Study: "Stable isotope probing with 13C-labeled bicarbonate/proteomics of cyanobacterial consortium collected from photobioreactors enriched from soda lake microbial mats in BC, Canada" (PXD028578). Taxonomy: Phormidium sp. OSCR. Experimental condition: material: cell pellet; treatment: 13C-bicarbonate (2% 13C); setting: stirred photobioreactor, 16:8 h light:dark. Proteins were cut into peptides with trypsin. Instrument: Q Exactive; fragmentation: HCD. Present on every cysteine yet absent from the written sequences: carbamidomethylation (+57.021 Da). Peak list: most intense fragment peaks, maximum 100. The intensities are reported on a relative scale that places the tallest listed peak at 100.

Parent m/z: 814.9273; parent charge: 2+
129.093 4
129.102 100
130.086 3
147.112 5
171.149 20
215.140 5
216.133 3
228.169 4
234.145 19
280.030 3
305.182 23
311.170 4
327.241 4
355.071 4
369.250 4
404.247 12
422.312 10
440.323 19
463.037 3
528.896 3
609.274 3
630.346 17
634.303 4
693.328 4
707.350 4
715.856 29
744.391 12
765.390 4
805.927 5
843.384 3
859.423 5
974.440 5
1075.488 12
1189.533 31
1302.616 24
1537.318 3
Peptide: VVKLNTDDNPEVASK
Confidence: very high, 99%
Modifications: none | Molecular formula: C69H117N19O26 | Share of listed intensity explained: 89% | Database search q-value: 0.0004 | Stretches of unproven order: P10-E11
Identified fragments:
y1	147.112
y2	234.145
y3	305.182
y4	404.247
y6	630.346
y7	744.391
y8	859.423
y9	974.440
y10	1075.488
y11	1189.533
y12	1302.616
y13^2	715.856
y14^2	765.390
b3	327.241
b4	440.323
y1-H2O	129.102
y1-NH3	130.086
y2-H2O	216.133
y13-NH3^2	707.350
b4-H2O	422.312
a2	171.149
precursor-H2O^2	805.927
int VK	228.169